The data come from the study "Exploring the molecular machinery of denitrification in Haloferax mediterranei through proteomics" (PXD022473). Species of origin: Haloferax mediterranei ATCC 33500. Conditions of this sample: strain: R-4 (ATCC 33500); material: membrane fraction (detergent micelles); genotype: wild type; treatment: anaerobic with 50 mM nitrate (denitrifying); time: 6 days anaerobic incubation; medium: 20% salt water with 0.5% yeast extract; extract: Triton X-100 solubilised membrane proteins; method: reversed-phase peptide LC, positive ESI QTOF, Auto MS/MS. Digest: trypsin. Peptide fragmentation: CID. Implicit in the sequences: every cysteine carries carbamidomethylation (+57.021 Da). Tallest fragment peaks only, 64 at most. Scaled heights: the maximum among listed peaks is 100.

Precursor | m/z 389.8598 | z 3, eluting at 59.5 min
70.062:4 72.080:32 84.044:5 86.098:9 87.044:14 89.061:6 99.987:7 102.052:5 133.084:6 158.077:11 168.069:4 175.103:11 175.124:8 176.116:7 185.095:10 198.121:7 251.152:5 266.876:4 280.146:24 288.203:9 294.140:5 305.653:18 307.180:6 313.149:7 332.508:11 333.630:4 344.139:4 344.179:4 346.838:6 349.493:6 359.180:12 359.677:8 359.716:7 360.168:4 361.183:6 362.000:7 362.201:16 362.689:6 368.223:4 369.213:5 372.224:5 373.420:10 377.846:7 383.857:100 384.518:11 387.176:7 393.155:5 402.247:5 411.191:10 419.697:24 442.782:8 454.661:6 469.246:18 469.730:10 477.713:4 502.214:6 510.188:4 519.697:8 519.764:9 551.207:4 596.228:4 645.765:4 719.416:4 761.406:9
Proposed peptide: no peptide assigned